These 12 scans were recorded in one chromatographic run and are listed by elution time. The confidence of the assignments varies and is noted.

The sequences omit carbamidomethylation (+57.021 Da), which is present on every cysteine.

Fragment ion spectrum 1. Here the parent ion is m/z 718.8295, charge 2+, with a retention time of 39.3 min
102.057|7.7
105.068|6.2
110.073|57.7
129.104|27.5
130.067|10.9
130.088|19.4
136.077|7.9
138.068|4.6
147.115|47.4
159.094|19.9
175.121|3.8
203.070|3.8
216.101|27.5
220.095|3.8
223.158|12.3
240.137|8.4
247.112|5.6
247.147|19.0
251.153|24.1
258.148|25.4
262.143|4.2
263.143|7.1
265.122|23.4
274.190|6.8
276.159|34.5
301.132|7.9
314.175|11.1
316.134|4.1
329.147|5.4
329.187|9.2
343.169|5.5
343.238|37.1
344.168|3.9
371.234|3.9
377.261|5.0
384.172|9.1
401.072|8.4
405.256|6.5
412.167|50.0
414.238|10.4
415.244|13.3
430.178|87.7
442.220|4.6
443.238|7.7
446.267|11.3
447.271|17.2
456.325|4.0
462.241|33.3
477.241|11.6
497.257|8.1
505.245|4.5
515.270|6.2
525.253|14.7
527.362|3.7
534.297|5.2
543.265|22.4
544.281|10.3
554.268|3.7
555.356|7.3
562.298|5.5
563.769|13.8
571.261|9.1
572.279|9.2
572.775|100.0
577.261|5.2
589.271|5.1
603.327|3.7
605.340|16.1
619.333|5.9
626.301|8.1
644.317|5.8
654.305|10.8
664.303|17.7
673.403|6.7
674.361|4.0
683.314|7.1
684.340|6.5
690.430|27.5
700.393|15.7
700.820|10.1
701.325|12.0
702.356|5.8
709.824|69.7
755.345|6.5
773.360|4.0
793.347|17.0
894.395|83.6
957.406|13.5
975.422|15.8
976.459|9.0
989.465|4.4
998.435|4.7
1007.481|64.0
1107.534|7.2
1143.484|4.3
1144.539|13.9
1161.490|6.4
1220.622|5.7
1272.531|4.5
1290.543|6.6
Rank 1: EYHLTESDWEK (near certain, 99%)
Calculated monoisotopic mass: 1435.6256 Da
Explained intensity: 66%
Fragment annotation: y9^2+ (572.775); b3 (430.178); y7 (894.395); precursor-H2O^2+ (709.824); y8 (1007.481); imm. H (110.073); b3-H2O (412.167); y1 (147.115); y2 (276.159); y3 (462.241); y1-H2O (129.104); y2-H2O (258.148); HL internal (251.153); a2 (265.122); b4 (543.265); imm. W (159.094); y1-NH3 (130.088); y5 (664.303); y6 (793.347); b8 (975.422); b4-H2O (525.253); y9 (1144.539); y9-H2O^2+ (563.769); b8-H2O (957.406); HL-CO internal (223.158); y10^2+ (654.305); b5-H2O (626.301); imm. Y (136.077); YH internal (301.132); a1 (102.057); b10 (1290.543); b6-H2O (755.345); b9 (1161.490); a4 (515.270); b5 (644.317); b10-H2O (1272.531); y8-H2O (989.465); b9-H2O (1143.484); WE internal (316.134); b6 (773.360); SD internal (203.070)

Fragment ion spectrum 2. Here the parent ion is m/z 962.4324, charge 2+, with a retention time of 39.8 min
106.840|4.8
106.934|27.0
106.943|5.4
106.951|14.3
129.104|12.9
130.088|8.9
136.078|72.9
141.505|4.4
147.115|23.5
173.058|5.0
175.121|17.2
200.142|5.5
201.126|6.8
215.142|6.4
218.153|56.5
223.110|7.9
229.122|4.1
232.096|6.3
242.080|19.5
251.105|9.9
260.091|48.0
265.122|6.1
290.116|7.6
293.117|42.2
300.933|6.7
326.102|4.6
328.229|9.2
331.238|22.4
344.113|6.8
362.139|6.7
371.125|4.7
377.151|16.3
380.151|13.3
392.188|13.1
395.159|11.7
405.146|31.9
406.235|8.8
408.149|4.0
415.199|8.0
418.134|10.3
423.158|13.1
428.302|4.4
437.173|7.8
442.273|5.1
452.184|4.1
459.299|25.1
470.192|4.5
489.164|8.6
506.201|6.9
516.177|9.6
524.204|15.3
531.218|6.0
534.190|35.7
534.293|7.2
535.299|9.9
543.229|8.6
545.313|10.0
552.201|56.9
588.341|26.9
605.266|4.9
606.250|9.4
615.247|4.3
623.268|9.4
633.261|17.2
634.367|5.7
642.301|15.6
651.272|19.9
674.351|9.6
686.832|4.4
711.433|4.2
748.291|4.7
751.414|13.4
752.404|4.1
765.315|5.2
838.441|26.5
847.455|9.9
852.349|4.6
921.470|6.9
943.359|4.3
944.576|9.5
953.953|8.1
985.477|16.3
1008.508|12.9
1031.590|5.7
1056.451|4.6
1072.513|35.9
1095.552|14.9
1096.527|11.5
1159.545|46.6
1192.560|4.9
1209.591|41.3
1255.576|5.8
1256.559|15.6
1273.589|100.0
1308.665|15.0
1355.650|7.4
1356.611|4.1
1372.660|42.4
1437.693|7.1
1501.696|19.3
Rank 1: DGSYEVNSSM(+15.99)SYEQIAK (near certain, 99%)
Calculated monoisotopic mass: 1922.8204 Da
Explained intensity: 73%
Fragment annotation: y11 (1273.589); imm. Y (136.078); b5 (552.201); y2 (218.153); b3 (260.091); y10 (1159.545); y12 (1372.660); YE internal (293.117); y11-CH4SO (1209.591); y9 (1072.513); b5-H2O (534.190); b4-H2O (405.146); y5 (588.341); y7 (838.441); y4 (459.299); y1 (147.115); y3 (331.238); b6 (651.272); b3-H2O (242.080); y13 (1501.696); b6-H2O (633.261); y8 (985.477); y11-NH3 (1256.559); a5 (524.204); y12-CH4SO (1308.665); y10-CH4SO (1095.552); y6 (751.414); SYE internal (380.151); YEV internal (392.188); b4 (423.158); y1-H2O (129.104); y9-CH4SO (1008.508); a4 (395.159); SY internal (251.105); y1-NH3 (130.088); SY-CO internal (223.110); GSYE internal (437.173); y2-NH3 (201.126); SYE-H2O internal (362.139); a3 (232.096); YE-CO internal (265.122); y11-H2O (1255.576); y2-H2O (200.142); b7 (765.315); y4-NH3 (442.273); b2 (173.058); b7-NH3 (748.291); b8 (852.349); y12^2+ (686.832); EV internal (229.122)

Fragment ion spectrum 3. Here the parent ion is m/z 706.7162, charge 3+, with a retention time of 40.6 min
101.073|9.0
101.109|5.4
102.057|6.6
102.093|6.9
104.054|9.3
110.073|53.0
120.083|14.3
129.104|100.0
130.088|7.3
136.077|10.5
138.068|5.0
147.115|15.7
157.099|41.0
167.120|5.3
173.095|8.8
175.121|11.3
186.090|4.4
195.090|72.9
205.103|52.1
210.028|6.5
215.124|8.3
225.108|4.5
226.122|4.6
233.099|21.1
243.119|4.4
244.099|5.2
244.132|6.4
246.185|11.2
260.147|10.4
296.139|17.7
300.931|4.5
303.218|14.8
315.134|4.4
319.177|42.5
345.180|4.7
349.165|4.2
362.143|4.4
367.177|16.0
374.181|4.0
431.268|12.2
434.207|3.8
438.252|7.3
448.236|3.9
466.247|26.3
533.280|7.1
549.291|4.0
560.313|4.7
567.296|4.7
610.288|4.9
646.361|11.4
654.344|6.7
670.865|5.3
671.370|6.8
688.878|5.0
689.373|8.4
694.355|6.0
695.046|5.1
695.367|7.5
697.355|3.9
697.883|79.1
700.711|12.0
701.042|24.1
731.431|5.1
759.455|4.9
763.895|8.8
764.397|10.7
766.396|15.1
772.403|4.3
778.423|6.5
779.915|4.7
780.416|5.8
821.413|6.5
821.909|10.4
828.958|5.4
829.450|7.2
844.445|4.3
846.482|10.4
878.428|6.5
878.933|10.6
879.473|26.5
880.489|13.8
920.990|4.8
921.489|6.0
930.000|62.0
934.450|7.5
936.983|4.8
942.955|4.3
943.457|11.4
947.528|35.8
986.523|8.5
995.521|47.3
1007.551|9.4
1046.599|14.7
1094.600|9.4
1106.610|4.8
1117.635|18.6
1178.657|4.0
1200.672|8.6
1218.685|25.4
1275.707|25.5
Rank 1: KMTTLRPPTNAEAFEGQVK (near certain, 99%)
Calculated monoisotopic mass: 2117.0939 Da
Explained intensity: 36%
Fragment annotation: y1-H2O (129.104); y17^2+ (930.000); y18^2+ (995.521); y16^2+ (879.473); precursor-NH3^3+ (701.042); y1 (147.115); imm. F (120.083); y4 (431.268); precursor-H2O^3+ (700.711); y2 (246.185); y14-NH3^2+ isotope (764.397); b2 (260.147); imm. M (104.054); imm. Q (101.073); y14-NH3^2+ (763.895); b18^2+ (986.523); y6-H2O (689.373); y1-NH3 (130.088); b12^2+ isotope (671.370); imm. E (102.057); y7 (778.423); y17-NH3^2+ (921.489); y13^2+ (694.355); b14^2+ isotope (780.416); a1 (101.109); y15^2+ (828.958); b12^2+ (670.865); b6 (731.431); PPTNAE internal (610.288); b17^2+ (936.983); y17-H2O^2+ (920.990); b14^2+ (779.915); y5 (560.313); NAE internal (315.134); b2-NH3 (243.119); b15^2+ (844.445); y14^2+ (772.403)

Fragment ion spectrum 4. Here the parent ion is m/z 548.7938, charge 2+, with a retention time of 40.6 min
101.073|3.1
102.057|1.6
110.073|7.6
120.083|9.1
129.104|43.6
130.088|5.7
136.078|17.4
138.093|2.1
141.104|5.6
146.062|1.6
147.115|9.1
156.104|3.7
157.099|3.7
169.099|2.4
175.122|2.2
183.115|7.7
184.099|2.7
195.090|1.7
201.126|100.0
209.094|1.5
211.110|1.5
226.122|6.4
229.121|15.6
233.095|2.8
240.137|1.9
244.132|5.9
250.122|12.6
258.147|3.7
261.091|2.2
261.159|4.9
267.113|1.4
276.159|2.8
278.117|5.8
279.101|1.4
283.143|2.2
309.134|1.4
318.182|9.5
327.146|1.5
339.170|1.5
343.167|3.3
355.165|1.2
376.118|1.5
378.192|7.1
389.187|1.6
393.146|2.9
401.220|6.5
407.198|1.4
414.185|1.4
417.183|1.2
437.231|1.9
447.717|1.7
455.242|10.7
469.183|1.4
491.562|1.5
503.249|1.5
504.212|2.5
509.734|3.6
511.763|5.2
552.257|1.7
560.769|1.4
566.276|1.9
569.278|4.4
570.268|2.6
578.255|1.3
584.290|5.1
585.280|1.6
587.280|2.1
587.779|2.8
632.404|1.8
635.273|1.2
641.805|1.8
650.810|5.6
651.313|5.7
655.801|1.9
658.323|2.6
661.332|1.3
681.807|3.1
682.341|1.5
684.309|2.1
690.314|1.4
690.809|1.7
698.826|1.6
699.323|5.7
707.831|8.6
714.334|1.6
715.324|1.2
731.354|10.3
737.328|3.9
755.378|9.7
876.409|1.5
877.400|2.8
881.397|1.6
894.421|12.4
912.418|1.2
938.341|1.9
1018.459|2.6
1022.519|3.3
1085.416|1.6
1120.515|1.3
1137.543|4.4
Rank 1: IDLPAADPER (near certain, 99%)
Calculated monoisotopic mass: 1095.5560 Da
Explained intensity: 31%
Fragment annotation: a2 (201.126); b2 (229.121); y7 (755.378); y7^2+ (378.192); y3 (401.220); y5-H2O (569.278); y6 (658.323); y1 (175.122); y5 (587.280); PAA internal (240.137); imm. E (102.057); b2-H2O (211.110); PAAD internal (355.165)

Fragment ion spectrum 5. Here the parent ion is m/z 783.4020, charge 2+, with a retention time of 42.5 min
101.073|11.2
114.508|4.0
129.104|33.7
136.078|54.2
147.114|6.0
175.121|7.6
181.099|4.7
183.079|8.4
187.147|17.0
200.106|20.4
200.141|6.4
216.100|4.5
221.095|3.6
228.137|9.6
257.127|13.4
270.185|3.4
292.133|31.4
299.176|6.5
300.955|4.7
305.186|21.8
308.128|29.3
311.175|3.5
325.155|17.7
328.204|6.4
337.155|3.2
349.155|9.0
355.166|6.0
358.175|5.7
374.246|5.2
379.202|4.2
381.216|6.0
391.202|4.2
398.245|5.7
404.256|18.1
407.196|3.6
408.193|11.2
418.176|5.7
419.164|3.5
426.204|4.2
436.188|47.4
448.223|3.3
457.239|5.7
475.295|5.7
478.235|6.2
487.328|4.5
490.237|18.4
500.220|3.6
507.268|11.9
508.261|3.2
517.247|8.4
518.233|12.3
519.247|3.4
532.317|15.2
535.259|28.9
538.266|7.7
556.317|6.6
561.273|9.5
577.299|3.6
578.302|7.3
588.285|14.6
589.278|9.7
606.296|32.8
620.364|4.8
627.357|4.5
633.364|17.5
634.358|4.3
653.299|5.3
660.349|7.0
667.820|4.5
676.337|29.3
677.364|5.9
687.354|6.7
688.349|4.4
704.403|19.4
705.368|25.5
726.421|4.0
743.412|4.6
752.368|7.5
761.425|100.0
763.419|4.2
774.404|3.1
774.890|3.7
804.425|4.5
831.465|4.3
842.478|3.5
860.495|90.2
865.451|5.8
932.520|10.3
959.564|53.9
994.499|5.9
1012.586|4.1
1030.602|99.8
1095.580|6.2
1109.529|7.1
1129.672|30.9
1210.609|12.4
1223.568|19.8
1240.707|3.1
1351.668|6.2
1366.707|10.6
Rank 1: TIKNDEIVDTFDR (very likely, 90%)
Calculated monoisotopic mass: 1564.7733 Da
Explained intensity: 10%
Fragment annotation: y11^2+ (676.337); y10 (1223.568); a2 (187.147); y4 (538.266); y1 (175.121); y6 (752.368); y9 (1109.529); y11 (1351.668); y8 (994.499); y7 (865.451); y5 (653.299); y11-NH3^2+ (667.820); precursor-NH3^2+ (774.890); precursor-H2O^2+ (774.404)
Another precursor seems to contribute: SGYQVAVVGATGAVGTK (2+), giving y1 (147.114); y3 (305.186); b3 (308.128); y4 (404.256); b4 (436.188); y5 (475.295); y6 (532.317); b5 (535.259); b6 (606.296); y7 (633.364); y8 (704.403); b7 (705.368); y9 (761.425); y10 (860.495); y11 (959.564); y12 (1030.602); y13 (1129.672)

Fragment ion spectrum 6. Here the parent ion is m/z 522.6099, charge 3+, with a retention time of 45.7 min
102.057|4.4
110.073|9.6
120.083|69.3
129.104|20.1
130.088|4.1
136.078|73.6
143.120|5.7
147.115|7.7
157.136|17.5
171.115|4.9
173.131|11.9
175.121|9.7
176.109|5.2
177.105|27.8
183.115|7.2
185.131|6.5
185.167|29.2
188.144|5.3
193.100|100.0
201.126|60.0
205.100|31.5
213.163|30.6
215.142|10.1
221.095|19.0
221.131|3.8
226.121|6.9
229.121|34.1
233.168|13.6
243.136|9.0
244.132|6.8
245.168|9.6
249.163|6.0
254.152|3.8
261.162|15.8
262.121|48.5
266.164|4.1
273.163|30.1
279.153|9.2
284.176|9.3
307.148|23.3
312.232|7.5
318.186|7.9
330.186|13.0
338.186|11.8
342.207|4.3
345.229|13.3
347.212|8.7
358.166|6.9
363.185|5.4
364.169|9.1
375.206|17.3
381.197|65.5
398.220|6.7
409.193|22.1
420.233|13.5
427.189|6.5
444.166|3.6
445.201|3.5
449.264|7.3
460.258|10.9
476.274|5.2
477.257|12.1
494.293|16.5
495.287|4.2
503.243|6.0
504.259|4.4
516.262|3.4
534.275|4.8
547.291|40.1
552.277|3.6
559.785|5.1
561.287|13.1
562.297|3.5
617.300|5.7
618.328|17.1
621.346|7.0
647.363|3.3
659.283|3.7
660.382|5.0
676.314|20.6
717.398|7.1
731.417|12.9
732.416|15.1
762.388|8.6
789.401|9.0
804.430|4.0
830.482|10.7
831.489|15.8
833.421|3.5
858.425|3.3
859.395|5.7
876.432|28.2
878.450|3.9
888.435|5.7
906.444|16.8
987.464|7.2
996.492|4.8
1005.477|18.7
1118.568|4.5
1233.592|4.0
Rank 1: ERFTLDSGLSDAVR (very likely, 90%)
Calculated monoisotopic mass: 1564.7845 Da
Explained intensity: 15%
Fragment annotation: imm. F (120.083); y5 (547.291); b8 (906.444); y3 (345.229); y4 (460.258); y1 (175.121); b6 (762.388); y7 (717.398); b8-H2O (888.435); y6 (660.382); b4 (534.275); a1 (102.057); y8 (804.430); a8 (878.450); b4-H2O (516.262); b5 (647.363)
Another precursor seems to contribute: GYIDIESIDYNHK (3+), giving y1 (147.115); b2 (221.095); y2 (284.176); y3 (398.220); y4 (561.287); b5 (562.297); y5 (676.314); y6 (789.401); y7 (876.432); y8 (1005.477); y9 (1118.568); y10 (1233.592)

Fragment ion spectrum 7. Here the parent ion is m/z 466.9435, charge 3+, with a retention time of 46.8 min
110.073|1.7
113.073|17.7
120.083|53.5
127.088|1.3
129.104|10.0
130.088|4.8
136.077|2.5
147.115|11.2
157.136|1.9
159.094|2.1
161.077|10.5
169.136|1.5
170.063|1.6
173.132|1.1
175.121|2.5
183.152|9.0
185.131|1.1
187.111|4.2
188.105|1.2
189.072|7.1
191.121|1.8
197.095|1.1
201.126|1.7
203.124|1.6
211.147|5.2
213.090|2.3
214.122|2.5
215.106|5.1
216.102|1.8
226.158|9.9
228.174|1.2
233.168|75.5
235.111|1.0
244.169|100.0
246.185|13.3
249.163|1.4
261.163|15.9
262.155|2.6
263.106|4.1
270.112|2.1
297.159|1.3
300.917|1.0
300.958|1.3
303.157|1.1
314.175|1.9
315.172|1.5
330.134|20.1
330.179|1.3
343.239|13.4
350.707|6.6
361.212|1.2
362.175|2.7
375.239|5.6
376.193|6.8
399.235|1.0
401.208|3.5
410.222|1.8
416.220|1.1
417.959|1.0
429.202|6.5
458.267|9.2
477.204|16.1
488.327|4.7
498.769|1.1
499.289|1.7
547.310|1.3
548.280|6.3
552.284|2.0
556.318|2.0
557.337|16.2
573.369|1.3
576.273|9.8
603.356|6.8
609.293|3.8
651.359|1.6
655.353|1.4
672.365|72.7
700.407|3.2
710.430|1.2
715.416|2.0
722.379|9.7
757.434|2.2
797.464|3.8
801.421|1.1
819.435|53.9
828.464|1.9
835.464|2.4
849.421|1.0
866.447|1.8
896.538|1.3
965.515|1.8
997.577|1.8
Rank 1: TKDILAGPDILSR (very likely, 90%)
Calculated monoisotopic mass: 1397.7878 Da
Explained intensity: 6%
Fragment annotation: b4 (458.267); y5 (603.356); y6^2+ (350.707); y3 (375.239); y4 (488.327); y6 (700.407); y2 (262.155); y1 (175.121); y7 (757.434); y8 (828.464)
Another precursor seems to contribute: GMVNTVSHLVDVK (3+), giving y1 (147.115); b2 (189.072); y2 (246.185); y3 (361.212); y5 (573.369); y6 (710.430); y7 (797.464); y9 (997.577)

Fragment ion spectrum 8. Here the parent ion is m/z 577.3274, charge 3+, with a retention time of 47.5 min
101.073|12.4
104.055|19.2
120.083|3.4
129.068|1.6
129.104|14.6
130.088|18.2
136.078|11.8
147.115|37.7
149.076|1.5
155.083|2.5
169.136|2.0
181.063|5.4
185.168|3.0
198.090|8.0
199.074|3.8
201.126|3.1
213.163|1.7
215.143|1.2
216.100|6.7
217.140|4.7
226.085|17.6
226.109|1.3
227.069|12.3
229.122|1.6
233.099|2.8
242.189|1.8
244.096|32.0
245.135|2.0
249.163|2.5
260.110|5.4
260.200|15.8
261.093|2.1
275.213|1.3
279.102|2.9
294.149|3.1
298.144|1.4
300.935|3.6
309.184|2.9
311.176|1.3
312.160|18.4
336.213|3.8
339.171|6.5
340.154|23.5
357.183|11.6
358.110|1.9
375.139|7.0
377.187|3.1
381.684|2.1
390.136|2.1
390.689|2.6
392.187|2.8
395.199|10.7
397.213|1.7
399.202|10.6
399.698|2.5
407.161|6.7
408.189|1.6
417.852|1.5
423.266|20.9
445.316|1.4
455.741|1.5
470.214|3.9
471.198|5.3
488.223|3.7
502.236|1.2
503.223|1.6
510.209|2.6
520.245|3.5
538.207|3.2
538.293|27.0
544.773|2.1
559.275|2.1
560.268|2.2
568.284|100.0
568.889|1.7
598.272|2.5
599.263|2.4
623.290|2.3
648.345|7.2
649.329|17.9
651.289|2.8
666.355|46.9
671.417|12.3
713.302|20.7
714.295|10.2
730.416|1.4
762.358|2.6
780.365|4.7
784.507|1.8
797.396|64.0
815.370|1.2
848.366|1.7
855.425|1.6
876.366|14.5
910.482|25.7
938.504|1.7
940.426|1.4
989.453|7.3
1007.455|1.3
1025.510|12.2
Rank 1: MEELQTTLIPEAVKK (very likely, 90%)
Calculated monoisotopic mass: 1728.9332 Da
Explained intensity: 16%
Fragment annotation: y1 (147.115); imm. M (104.055); y1-NH3 (130.088); y1-H2O (129.104); imm. Q (101.073); y6 (671.417); y6^2+ (336.213); a2 (233.099); b3 (390.136); b2 (261.093); y7 (784.507); b4 (503.223); y4 (445.316); y2 (275.213); b7-H2O (815.370)
Another precursor seems to contribute: QDIMQDYLK (2+), giving b2 (244.096); y2 (260.200); b3 (357.183); y3 (423.266); b4 (488.223); y4 (538.293); y5 (666.355); y6 (797.396); y7 (910.482); y8 (1025.510)

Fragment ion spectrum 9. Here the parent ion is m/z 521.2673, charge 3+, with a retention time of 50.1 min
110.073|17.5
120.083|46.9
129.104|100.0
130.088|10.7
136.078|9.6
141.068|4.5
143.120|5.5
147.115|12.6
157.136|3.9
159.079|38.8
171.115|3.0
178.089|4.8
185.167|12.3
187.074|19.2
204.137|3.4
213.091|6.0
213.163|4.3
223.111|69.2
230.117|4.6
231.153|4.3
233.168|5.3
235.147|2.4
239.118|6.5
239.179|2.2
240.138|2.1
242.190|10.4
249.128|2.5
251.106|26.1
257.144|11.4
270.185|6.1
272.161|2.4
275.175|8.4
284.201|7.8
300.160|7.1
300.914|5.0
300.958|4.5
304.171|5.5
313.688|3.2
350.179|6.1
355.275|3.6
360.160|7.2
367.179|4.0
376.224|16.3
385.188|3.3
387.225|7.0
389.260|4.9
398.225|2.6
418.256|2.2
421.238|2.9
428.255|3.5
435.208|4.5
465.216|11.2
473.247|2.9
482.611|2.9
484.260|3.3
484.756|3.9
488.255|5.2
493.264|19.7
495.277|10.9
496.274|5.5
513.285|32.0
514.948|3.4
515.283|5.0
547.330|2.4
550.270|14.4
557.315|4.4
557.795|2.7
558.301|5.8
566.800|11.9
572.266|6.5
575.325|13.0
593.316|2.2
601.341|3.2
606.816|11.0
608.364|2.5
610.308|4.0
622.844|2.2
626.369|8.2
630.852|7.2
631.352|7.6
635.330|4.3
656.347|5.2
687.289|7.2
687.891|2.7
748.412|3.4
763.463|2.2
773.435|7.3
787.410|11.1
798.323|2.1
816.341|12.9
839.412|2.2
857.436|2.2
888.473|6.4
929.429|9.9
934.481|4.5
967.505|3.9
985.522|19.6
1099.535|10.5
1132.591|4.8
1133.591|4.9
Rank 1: SYVLGLLEDHCAGK (near certain, 99%)
Calculated monoisotopic mass: 1560.7606 Da
Explained intensity: 41%
Fragment annotation: y1-H2O (129.104); a2 (223.111); b2 (251.106); imm. H (110.073); y10^2+ (550.270); y7 (816.341); y1 (147.115); y8^2+ (465.216); y11^2+ (606.816); y1-NH3 (130.088); y10 (1099.535); y8 (929.429); imm. Y (136.078); y3 (275.175); LGL internal (284.201); y6 (687.289); y5 (572.266); VLG internal (270.185); b3 (350.179); y12^2+ (656.347); y4 (435.208); y2 (204.137); y7-H2O (798.323)

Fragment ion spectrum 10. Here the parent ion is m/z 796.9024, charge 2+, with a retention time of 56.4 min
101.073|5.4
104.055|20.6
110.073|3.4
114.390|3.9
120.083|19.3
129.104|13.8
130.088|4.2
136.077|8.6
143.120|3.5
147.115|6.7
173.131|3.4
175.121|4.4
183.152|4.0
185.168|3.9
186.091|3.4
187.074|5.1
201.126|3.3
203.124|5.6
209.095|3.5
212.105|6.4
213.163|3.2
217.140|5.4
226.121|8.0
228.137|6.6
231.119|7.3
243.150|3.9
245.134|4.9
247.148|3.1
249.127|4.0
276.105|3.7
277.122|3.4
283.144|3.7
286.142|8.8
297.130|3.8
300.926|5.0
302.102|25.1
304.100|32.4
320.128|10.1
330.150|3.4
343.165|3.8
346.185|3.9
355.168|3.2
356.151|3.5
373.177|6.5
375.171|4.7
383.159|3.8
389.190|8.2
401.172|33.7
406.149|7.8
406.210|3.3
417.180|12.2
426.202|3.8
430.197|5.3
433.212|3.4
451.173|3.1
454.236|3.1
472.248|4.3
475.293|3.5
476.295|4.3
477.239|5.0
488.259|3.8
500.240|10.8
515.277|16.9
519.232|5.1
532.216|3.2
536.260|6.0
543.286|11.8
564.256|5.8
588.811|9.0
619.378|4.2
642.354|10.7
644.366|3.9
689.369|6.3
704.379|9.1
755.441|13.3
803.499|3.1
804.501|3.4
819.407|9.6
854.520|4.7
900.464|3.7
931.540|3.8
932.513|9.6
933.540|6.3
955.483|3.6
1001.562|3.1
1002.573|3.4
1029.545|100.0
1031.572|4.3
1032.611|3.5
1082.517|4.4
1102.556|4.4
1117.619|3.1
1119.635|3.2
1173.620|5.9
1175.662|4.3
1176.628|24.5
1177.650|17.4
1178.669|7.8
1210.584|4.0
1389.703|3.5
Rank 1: GDMLFPIDQVASSGR (near certain, 99%)
Calculated monoisotopic mass: 1591.7664 Da
Explained intensity: 36%
Fragment annotation: y10 (1029.545); b3 (304.100); y11 (1176.628); imm. M (104.055); imm. F (120.083); y10^2+ (515.277); y8 (819.407); y7 (704.379); y11^2+ (588.811); a5 (536.260); b5 (564.256); imm. Q (101.073); y1 (175.121); DQV internal (343.165); a3 (276.105); y4 (406.210); PIDQ internal (454.236)

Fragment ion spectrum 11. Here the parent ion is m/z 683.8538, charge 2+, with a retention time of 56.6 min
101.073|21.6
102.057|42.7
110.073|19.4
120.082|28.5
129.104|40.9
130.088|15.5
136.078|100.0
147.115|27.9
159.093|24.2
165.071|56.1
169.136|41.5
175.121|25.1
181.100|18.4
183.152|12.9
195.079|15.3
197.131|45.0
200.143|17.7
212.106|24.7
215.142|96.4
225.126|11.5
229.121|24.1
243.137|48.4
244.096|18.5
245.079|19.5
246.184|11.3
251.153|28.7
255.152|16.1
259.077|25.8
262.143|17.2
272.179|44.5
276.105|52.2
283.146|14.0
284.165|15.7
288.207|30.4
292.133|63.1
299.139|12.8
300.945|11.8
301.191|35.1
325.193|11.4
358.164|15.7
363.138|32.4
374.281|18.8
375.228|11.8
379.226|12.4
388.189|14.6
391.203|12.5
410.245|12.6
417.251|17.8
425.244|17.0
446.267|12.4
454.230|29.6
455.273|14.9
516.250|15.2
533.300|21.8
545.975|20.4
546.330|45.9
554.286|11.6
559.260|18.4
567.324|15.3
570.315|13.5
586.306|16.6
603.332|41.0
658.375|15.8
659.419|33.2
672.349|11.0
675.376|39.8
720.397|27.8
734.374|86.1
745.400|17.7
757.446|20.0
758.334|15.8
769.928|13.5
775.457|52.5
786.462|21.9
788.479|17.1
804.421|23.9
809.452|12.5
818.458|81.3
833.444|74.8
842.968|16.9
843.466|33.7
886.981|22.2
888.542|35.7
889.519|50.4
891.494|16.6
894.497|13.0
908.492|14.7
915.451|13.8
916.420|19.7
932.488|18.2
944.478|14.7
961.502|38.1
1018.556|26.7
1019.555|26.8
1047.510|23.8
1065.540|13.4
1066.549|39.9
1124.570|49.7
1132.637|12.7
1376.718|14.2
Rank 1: EIYQVMWEIR (near certain, 99%)
Calculated monoisotopic mass: 1365.6751 Da
Explained intensity: 29%
Fragment annotation: imm. Y (136.078); a2 (215.142); y5 (734.374); y6 (833.444); y8 (1124.570); b2 (243.137); a1 (102.057); y4 (603.332); y7 (961.502); y2 (288.207); y1 (175.121); imm. W (159.093); imm. Q (101.073); y3 (417.251); y4-NH3 (586.306); b4-H2O (516.250); y7-NH3 (944.478); b3-H2O (388.189); YQV internal (391.203); b2-H2O (225.126)
Another precursor seems to contribute: M(+15.99)QSPVLDELETEIGDKVK (3+), giving y1 (147.115); y2 (246.184); b2 (276.105); b3 (363.138); y3 (374.281); y5 (546.330); b5 (559.260); y6 (659.419); b6 (672.349); b8 (916.420); y9 (1018.556)

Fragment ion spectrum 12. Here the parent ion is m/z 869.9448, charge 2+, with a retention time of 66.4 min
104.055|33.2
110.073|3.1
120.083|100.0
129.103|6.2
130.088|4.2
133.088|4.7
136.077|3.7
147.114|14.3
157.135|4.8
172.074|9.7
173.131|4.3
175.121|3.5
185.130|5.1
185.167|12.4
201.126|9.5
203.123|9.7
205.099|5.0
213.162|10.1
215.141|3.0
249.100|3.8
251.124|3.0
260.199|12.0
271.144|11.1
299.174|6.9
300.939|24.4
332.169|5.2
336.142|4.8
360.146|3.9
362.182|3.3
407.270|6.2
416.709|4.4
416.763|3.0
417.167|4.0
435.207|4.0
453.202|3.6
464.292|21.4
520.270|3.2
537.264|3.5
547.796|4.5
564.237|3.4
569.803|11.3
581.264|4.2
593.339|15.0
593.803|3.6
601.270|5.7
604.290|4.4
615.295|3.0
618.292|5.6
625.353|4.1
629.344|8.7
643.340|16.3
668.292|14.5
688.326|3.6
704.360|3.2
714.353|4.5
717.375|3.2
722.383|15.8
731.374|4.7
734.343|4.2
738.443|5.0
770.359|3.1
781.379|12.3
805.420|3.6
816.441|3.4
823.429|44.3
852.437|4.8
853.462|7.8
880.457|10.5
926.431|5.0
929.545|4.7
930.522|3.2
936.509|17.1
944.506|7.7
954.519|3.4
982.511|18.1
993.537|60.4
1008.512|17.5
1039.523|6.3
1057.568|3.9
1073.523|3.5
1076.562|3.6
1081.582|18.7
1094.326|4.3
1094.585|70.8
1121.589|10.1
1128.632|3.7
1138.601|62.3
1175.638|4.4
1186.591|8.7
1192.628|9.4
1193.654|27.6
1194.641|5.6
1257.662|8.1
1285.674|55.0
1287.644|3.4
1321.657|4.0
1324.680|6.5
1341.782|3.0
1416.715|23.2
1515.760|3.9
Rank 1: GNVFEAIQVLSQM(+15.99)MR (toss-up, 55%) / GNVFEAIQVLSQMM(+15.99)R (toss-up, 45%)
The site of the modification is ambiguous.
Fragment annotation under the best match: imm. F (120.083); imm. M (104.055); b13-NH3 (1416.715); y8 (1008.512); y5 (668.292); y6 (781.379); b3 (271.144); y7 (880.457); y9 (1121.589); b2 (172.074); y10 (1192.628); y8-CH4SO (944.506); b6-NH3 (601.270); b6 (618.292); b7 (731.374); b7-NH3 (714.353); y5-CH4SO (604.290); y4 (581.264); y11 (1321.657); y10-CH4SO (1128.632); y3 (453.202); y1 (175.121); y4-NH3 (564.237); y6-CH4SO (717.375)
Another precursor seems to contribute: VLFAGHLDEVGFMVTGITEEGFLK (3+), giving y1 (147.114); b2 (213.162); y2 (260.199); y3 (407.270); y4 (464.292); y5 (593.339); b6 (625.353); y6 (722.383); b7 (738.443); y7 (823.429); b8 (853.462); y8 (936.509); b9 (982.511); y9 (993.537); b10 (1081.582); y10 (1094.585); b11 (1138.601); y11 (1193.654); b12 (1285.674)

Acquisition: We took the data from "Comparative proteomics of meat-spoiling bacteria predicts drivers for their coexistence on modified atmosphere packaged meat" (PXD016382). Recorded for this sample: material: bacterial cells; medium: meat simulation medium; time: exponential growth phase. Proteins were cut into peptides with trypsin. The mass spectrometer used was Q Exactive HF-X, with HCD as the fragmentation method.